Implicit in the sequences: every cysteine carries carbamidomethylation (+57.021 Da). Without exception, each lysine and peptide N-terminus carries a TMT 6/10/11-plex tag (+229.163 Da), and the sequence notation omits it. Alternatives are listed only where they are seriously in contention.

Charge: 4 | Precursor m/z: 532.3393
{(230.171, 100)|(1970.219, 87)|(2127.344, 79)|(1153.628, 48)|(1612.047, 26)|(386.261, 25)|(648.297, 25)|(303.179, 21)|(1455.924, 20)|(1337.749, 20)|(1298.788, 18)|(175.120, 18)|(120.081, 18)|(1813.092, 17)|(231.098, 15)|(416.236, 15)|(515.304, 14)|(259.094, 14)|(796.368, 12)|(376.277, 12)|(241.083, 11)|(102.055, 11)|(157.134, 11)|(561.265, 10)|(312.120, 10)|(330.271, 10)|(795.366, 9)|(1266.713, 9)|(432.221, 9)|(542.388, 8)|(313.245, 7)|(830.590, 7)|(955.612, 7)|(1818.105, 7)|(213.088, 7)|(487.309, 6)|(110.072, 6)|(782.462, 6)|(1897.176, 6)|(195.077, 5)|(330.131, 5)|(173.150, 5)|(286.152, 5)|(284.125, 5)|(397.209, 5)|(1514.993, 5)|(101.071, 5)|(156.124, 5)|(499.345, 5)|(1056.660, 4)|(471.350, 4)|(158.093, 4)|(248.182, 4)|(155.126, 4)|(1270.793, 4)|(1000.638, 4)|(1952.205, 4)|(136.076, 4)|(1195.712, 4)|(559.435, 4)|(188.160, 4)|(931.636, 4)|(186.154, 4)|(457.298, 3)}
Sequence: GEVPPKETPKK, 0.90
PTMs: only the fixed ones; Theoretical neutral mass: 2125.3282 Da; Precursor error: -0.1 ppm; Bonds covered: 6 of 10; Protein's organism: Homo sapiens; Measured neutral mass: 2125.328 Da; Residues whose order the peaks leave open: G1-E2, P5-E7, P9-K10
Fragment annotation: 376.277 [y(1)]; 830.590 [y(3)]; 931.636 [y(4)]; 1514.993 [y(7)]; 1612.047 [y(8)]; 416.236 [b(2)]; 515.304 [b(3)]; 1195.712 [b(7)]; 487.309 [a(3)]; 102.055 [immonium E]; 230.171 [whole tag]

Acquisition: The sample is from Homo sapiens. Experimental condition: strain: iPSC line with NKX2-1 GFP and SFTPC tdTomato reporters; material: iPSC-derived alveolar epithelial type 2 cells; genotype: doxycycline-inducible KRAS G12D in AAVS1; extract: whole proteome; tmt mix: doxycycline vs vehicle. Digestion: trypsin. Acquired on Q Exactive HF-X. Where isotope peaks gave a fragment's charge, it was converted to its singly charged m/z.